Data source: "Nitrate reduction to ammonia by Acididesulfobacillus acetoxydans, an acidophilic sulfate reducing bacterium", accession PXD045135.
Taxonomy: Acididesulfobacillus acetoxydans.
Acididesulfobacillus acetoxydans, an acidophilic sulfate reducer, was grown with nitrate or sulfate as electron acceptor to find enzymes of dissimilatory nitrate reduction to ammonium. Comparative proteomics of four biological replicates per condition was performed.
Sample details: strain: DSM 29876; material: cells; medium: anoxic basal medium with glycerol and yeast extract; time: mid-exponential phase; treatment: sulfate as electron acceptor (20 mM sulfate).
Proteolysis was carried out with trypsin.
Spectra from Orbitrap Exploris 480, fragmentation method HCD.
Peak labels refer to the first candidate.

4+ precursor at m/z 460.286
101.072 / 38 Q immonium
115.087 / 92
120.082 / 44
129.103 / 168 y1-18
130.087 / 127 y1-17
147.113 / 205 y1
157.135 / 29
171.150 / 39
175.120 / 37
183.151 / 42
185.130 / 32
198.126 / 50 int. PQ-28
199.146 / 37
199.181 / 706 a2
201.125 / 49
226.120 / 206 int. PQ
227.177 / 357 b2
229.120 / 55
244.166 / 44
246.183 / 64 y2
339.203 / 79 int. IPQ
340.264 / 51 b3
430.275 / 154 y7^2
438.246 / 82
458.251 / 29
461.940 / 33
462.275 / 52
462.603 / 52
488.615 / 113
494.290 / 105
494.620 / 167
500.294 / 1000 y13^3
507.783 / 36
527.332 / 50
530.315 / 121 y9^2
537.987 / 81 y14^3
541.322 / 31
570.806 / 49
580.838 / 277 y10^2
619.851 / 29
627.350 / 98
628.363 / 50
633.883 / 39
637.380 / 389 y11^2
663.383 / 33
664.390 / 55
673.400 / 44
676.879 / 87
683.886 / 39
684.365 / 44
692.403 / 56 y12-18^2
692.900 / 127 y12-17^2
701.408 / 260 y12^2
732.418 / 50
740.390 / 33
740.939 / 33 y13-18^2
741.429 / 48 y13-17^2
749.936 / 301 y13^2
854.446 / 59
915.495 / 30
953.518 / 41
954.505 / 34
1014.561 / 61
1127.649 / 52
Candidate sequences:
1) LIIPQLTAEKRSEIVK (high, 99%)
Calculated monoisotopic mass: 1837.1037 Da
Backbone bonds with an ion: 9 of 15
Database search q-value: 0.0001
From protein: Ribosome-recycling factor (frr, A0A8S0WHA8)
Order not shown by the fragments: A8-E9, K10-I14